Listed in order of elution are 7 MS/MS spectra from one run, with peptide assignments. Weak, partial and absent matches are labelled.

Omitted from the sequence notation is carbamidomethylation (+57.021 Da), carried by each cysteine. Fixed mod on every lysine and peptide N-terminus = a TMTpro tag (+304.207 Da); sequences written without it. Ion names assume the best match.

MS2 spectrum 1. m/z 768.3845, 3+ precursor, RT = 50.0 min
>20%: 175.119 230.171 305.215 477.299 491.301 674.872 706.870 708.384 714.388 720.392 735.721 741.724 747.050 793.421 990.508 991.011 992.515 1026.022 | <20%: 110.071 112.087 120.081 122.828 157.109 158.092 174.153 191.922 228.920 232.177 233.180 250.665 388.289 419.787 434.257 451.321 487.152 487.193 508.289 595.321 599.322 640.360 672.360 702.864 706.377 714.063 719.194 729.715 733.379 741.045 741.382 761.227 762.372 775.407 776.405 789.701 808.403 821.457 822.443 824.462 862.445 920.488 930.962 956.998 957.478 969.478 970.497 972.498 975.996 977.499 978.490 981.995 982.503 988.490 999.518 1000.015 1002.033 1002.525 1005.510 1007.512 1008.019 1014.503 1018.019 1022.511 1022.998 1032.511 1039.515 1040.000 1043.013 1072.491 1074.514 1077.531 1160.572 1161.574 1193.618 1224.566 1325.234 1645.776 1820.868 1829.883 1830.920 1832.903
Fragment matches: 175.119 (y1), 508.289 (y4), 595.321 (y5), 793.421 (y7), 434.257 (b1), 491.301 (b3++), 672.360 (b6++), 157.109 (y1-H2O), 158.092 (y1-NH3), 775.407 (y7-H2O), 862.445 (y8-H3PO4), 990.508 (y9-H3PO4), 1077.531 (y10-H3PO4), 1224.566 (y11-H3PO4), 599.322 (b5-H2O++), 706.870 (b7-H3PO4++), 735.721 (parent-H3PO4+++), 747.050 (parent-CH4SO+++), 762.372 (parent-H2O+++), 112.087 (imm(R-NH3)), 120.081 (imm(F)), 305.215 (intact tag)
Proposed peptide: EKDM[+15.9949]SQS[+79.9663]PTSSFVR
Certainty: near certain, 98%
Other contenders: -
Monoisotopic mass: 2302.1162 Da; Precursor error: +6.7 ppm; Bonds covered: 7 of 13; From protein: Dedicator of cytokinesis protein 10 (Dock10, Q8BZN6); Protein positions: 871-884; Neutral mass: 2302.132 Da

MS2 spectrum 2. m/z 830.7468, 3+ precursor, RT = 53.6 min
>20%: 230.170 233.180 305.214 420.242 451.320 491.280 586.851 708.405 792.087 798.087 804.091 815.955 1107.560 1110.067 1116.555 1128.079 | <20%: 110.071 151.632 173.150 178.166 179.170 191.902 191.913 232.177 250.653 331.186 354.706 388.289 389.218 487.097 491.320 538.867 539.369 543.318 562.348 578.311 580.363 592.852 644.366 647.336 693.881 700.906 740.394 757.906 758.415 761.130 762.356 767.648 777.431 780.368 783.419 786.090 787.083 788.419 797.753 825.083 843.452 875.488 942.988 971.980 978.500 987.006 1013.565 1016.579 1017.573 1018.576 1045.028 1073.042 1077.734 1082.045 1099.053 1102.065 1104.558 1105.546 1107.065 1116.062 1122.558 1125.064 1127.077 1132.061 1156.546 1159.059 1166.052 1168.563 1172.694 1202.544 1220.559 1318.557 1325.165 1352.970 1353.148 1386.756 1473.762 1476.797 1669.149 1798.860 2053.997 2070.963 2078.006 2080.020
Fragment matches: 451.320 (y1), 580.363 (y2), 740.394 (y3), 1172.694 (y4), 586.851 (y4++), 644.366 (y5++), 700.906 (y6++), 815.955 (y8++), 420.242 (b1), 491.280 (b2), 578.311 (b3), 562.348 (y2-H2O), 987.006 (y12-H3PO4++), 647.336 (b4-H3PO4), 762.356 (b5-H3PO4), 1220.559 (b9-H3PO4), 798.087 (parent-H3PO4+++), 305.214 (intact tag)
Proposed peptide: DASS[+79.9663]DTELDKCEK
Certainty: very likely, 90%
Other contenders: DASSDT[+79.9663]ELDKCEK (long shot, 10%)
Monoisotopic mass: 2489.2178 Da; Precursor error: +0.3 ppm; Bonds covered: 10 of 12; From protein: Zinc finger protein ZFPM2 (Zfpm2, Q8CCH7); Protein positions: 431-443; Neutral mass: 2489.219 Da

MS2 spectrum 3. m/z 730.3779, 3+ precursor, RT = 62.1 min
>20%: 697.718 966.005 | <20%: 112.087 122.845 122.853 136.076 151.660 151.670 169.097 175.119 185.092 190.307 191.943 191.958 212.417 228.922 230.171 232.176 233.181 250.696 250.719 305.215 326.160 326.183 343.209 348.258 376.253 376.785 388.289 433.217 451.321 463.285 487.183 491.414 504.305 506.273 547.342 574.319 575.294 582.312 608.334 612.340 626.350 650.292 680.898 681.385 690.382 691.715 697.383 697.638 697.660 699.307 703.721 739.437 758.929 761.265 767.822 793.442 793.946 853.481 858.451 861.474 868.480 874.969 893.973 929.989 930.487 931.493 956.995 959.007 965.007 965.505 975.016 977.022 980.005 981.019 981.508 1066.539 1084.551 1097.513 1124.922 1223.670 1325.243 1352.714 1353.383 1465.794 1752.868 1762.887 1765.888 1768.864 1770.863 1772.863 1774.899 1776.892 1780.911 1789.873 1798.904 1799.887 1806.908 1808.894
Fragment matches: 175.119 (y1), 343.209 (y3), 506.273 (y4), 376.253 (b1), 463.285 (b2), 626.350 (b3), 739.437 (b4), 868.480 (b5), 1084.551 (b7), 758.929 (b8++), 326.183 (y3-NH3), 575.294 (y5-H3PO4), 504.305 (y6-H3PO4++), 1223.670 (y8-H3PO4), 612.340 (y8-H3PO4++), 1352.714 (y9-H3PO4), 1465.794 (y10-H3PO4), 858.451 (y12-H3PO4++), 608.334 (b3-H2O), 1066.539 (b7-H2O), 793.442 (b9-H3PO4++), 874.969 (b10-H3PO4++), 959.007 (b12-H3PO4++), 348.258 (a1), 697.718 (parent-H3PO4+++), 169.097 (internal PA), 112.087 (imm(R-NH3)), 136.076 (imm(Y)), 305.215 (intact tag), 793.946 (b9-H3PO4++ iso1)
Proposed peptide: ASYLESEKS[+79.9663]YPAR
Certainty: near certain, 99%
Other contenders: -
Monoisotopic mass: 2188.1062 Da; Precursor error: +2.6 ppm; Bonds covered: 10 of 12; From protein: Immunoglobulin superfamily containing leucine-rich repeat protein 2 (Islr2, Q5RKR3); Protein positions: 649-661; Neutral mass: 2188.112 Da

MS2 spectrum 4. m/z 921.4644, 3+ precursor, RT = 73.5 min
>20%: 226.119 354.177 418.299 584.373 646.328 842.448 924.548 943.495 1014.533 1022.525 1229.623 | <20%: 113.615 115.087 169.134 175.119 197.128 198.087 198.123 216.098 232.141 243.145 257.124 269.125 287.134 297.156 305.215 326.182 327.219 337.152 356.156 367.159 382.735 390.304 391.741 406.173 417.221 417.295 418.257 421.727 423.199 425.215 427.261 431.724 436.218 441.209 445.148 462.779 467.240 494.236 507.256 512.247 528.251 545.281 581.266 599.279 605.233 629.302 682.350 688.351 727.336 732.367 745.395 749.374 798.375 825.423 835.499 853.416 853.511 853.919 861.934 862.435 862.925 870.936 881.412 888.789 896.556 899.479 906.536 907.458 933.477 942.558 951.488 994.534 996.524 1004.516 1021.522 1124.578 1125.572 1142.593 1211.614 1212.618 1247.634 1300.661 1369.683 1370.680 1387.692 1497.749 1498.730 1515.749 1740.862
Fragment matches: 175.119 (y1), 232.141 (y2), 417.221 (y4), 545.281 (y5), 646.328 (y6), 745.395 (y7), 842.448 (y8), 421.727 (y8++), 943.495 (y9), 1014.533 (y10), 1142.593 (y11), 1229.623 (y12), 1300.661 (y13), 1387.692 (y14), 1515.749 (y15), 1740.862 (y17), 870.936 (y17++), 418.299 (b1), 682.350 (b3), 951.488 (b6), 1022.525 (b7), 1247.634 (b9), 528.251 (y5-NH3), 629.302 (y6-NH3), 825.423 (y8-NH3), 996.524 (y10-H2O), 1124.578 (y11-H2O), 1125.572 (y11-NH3), 1211.614 (y12-H2O), 1369.683 (y14-H2O), 1497.749 (y15-H2O), 1498.730 (y15-NH3), 749.374 (y15-H2O++), 861.934 (y17-H2O++), 584.373 (b3-H3PO4), 862.435 (b5-H2O), 853.511 (b6-H3PO4), 933.477 (b6-H2O), 924.548 (b7-H3PO4), 1004.516 (b7-H2O), 390.304 (a1), 994.534 (a7), 169.134 (internal PV-CO), 197.128 (internal PV), 198.087 (internal QS-H2O), 198.123 (internal PQ-CO), 216.098 (internal QS), 226.119 (internal PQ), 257.124 (internal QQ), 269.125 (internal QSA-H2O), 287.134 (internal QSA), 297.156 (internal APQ), 354.177 (internal PQQ), 425.215 (internal APQQ), 441.209 (internal PQQS), 512.247 (internal PQQSA), 599.279 (internal PQQSAS), 605.233 (internal PS[+79.9663]PTAA), 305.215 (intact tag), 1212.618 (y12-H2O iso1), 1370.680 (y14-H2O iso1)
Proposed peptide: LPS[+79.9663]PTAAPQQSASQATPVTQGQGR
Certainty: near certain, 99%
Other contenders: -
Monoisotopic mass: 2761.3721 Da; Precursor error: -0.3 ppm; Bonds covered: 18 of 23; From protein: Synapsin-1 (Syn1, O88935); Protein positions: 508-531; Neutral mass: 2761.371 Da

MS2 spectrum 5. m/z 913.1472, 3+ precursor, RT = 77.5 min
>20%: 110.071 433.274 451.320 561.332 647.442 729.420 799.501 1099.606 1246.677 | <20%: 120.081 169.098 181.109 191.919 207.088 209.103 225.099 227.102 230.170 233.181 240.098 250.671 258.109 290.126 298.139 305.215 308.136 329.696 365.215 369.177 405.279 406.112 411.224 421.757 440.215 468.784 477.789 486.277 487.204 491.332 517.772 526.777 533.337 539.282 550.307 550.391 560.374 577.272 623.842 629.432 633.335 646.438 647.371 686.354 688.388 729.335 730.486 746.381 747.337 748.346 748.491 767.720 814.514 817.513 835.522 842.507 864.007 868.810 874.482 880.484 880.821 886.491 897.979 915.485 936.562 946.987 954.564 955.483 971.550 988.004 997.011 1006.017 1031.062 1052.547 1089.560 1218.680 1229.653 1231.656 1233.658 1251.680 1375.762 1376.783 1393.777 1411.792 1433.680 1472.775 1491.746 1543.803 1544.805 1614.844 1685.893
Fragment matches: 451.320 (y1), 550.391 (y2), 647.442 (y3), 915.485 (y5), 1052.547 (y6), 526.777 (y6++), 633.335 (y9++), 1491.746 (y11), 746.381 (y11++), 433.274 (b1), 561.332 (b2), 729.420 (b4), 842.507 (b5), 971.550 (b6), 1099.606 (b7), 1246.677 (b8), 1472.775 (b10), 1543.803 (b11), 1614.844 (b12), 1685.893 (b13), 955.483 (b15++), 629.432 (y3-H2O), 730.486 (y4-H3PO4), 817.513 (y5-H3PO4), 954.564 (y6-H3PO4), 477.789 (y6-H3PO4++), 517.772 (y6-H2O++), 1393.777 (y11-H3PO4), 1229.653 (b8-NH3), 997.011 (b16-H3PO4++), 405.279 (a1), 533.337 (a2), 814.514 (a5), 1218.680 (a8), 880.484 (parent-H3PO4+++), 169.098 (internal PA), 181.109 (internal AH-CO), 207.088 (internal HS-H2O), 209.103 (internal AH), 225.099 (internal HS), 227.102 (internal PE), 240.098 (internal EQ-H2O), 258.109 (internal EQ), 298.139 (internal PEA), 369.177 (internal PEAA), 406.112 (internal HST[+79.9663]), 411.224 (internal PALE), 440.215 (internal PEAAA), 539.282 (internal PALEQ), 577.272 (internal PEAAAH), 686.354 (internal PALEQF), 110.071 (imm(H)), 120.081 (imm(F)), 305.215 (intact tag), 880.821 (parent-H3PO4+++ iso1), 1544.805 (b11 iso1)
Proposed peptide: QQPALEQFPEAAAHST[+79.9663]PVK
Certainty: likely, 70%
Other contenders: QQPALEQFPEAAAHS[+79.9663]TPVK (long shot, 30%)
Neutral mass: 2736.420 Da

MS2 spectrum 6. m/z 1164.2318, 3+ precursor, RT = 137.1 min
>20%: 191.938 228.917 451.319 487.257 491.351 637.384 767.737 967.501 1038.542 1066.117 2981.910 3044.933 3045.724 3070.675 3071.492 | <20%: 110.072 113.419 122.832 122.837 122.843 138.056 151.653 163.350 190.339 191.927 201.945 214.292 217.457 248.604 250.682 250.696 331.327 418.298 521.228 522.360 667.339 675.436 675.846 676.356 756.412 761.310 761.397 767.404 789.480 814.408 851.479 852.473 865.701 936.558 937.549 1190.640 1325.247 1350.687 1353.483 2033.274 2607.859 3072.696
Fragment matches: 451.319 (y1), 522.360 (y2), 637.384 (y3), 852.473 (y5), 967.501 (y6), 1038.542 (y7), 418.298 (b1), 675.436 (b4), 789.480 (b5), 936.558 (b6), 1350.687 (b10-H3PO4)
Proposed peptide: LGSLNFS[+79.9663]TEDLSSEADTSTIADSQDAK
Certainty: likely, 70%
Other contenders: LGSLNFST[+79.9663]EDLSSEADTSTIADSQDAK (long shot, 15%)
From protein: Protein phosphatase Slingshot homolog 1 (Ssh1, Q76I79); Protein positions: 974-1000; Neutral mass: 3489.674 Da

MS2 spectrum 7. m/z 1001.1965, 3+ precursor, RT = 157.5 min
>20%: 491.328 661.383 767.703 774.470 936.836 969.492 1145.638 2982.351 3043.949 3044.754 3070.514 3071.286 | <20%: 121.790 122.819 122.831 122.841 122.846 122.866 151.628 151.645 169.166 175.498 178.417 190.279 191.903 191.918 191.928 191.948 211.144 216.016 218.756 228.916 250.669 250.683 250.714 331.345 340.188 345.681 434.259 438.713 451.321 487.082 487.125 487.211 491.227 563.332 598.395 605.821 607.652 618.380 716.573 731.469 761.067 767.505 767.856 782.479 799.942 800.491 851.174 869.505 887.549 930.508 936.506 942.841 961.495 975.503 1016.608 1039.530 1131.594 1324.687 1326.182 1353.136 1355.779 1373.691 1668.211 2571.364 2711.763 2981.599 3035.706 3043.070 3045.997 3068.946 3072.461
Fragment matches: 451.321 (y1), 598.395 (y2), 782.479 (y4), 869.505 (y5), 661.383 (b4), 774.470 (b5), 887.549 (b6), 1016.608 (b7), 1145.638 (b8), 1355.779 (b10)
Proposed peptide: GAEVLLEEPLPLET[+79.9663]AGESPSFK
Certainty: likely, 65%
Other contenders: GAEVLLEEPLPLETAGES[+79.9663]PSFK (long shot, 25%)
From protein: Zinc finger protein 263 (Znf263, Q8CF60); Protein positions: 138-159; Neutral mass: 3000.568 Da

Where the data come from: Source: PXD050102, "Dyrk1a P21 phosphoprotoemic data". The sample was prepared from Mus musculus. Whole brains snap-frozen, trypsin-digested, fractionated by solid-phase extraction; phosphopeptides enriched by site-specific antibody immunoaffinity (protein A beads); LC-MS/MS on Orbitrap Fusion. Sample conditions: material: whole brain; time: postnatal day 21; extract: phosphopeptide immunoaffinity enrichment. Digest: trypsin. Note that the data were acquired on Orbitrap Fusion with HCD fragmentation.